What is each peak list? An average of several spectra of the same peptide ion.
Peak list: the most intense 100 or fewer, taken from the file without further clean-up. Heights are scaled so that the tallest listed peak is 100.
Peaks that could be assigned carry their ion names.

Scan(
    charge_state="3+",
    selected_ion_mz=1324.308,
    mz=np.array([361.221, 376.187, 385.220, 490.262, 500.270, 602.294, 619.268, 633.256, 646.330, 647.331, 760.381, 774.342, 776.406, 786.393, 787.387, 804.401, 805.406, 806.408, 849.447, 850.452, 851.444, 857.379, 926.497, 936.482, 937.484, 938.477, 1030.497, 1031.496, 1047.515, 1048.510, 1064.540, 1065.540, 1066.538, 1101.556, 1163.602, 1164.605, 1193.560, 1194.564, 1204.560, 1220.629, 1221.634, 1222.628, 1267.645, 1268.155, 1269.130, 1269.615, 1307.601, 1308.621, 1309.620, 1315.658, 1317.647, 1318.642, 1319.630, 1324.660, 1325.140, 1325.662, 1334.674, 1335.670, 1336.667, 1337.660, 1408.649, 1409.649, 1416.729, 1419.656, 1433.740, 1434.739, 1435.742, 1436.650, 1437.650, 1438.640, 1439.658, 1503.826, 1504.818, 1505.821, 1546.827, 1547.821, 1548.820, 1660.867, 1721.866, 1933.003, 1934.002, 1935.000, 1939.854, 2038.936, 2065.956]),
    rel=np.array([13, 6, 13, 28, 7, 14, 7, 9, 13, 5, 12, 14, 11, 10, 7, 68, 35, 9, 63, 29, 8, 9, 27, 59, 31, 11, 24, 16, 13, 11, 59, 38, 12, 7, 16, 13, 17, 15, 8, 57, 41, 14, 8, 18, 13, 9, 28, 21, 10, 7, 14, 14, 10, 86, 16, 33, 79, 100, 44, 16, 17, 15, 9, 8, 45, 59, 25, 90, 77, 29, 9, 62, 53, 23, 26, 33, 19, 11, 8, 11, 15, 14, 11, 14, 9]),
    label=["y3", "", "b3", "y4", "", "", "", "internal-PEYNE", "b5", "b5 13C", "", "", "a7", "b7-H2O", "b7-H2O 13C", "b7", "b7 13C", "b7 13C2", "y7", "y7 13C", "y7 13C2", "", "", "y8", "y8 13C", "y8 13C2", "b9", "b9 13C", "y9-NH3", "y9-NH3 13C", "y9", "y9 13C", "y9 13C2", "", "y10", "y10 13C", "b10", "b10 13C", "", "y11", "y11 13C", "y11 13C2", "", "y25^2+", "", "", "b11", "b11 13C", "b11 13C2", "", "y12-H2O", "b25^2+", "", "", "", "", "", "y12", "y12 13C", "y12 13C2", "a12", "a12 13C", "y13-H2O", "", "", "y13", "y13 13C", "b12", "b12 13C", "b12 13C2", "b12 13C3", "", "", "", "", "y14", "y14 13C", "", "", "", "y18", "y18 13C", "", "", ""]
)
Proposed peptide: RLDNFGTPEYNEPGSGGFVGDTLLVN[+0.9840]GVQSPYVEVSR (almost certain)
Mods: deamidation on N26; Chemical formula: C175H264N46O60; Calculated mass: 3969.9021 Da; Bonds covered: 18 of 36; Organism: Escherichia coli

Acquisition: Biological source: Escherichia coli. These are HCD spectra.